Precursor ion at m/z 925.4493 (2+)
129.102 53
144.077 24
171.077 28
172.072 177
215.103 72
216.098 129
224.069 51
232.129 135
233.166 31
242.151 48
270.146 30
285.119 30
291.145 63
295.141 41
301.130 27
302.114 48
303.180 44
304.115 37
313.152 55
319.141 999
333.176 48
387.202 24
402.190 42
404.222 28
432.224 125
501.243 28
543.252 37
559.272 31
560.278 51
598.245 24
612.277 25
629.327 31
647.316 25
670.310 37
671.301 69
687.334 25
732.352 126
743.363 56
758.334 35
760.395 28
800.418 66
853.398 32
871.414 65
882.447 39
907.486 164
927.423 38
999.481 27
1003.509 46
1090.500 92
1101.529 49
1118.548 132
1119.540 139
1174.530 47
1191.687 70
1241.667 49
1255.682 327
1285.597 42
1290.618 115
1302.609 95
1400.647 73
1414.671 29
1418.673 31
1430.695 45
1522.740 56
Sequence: NGFIQSLKDDPSQSTNV
Reliability: confident
Modified residues: none | Molecular formula: C78H124N22O30 | Precursor error: -0.7 ppm | Share of listed intensity explained: 57% | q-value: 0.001 | Protein match: Immunoglobulin G-binding protein A (spa, P38507) | Neutral mass: 1848.884 Da | Peptide ends: one end was not made by the enzyme | Order not shown by the fragments: N1-G2, K8-D10, P11-Q13, N16-V17
Annotation: b(3) (319.141), b(2) (172.072), y(2) (232.129), b(10) (1118.548), internal QS (216.098), y(7) (732.352), b(4) (432.224), y(12) (1290.618), y(10) (1090.500), y(2)-NH3 (215.103), a(3) (291.145), internal PSQ (313.152), b(5) (560.278), b(10)-NH3 (1101.529), b(3)-NH3 (302.114), internal IQ (242.151), y(3) (333.176), b(13) (1430.695), b(12)-NH3 (1285.597), internal PSQ-H2O (295.141), b(5)-NH3 (543.252), y(13) (1418.673), b(7) (760.395), b(3)-H2O (301.130), b(6) (647.316), a(2) (144.077)

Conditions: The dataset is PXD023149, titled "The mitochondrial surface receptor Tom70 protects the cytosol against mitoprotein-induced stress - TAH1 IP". Biological source: Saccharomyces cerevisiae. Sample details: material: cell lysate; extract: GFP-Trap immunoprecipitate. For digestion, trypsin was used. Analysis was carried out on Q Exactive HF. Where isotope peaks gave a fragment's charge, it was converted to its singly charged m/z.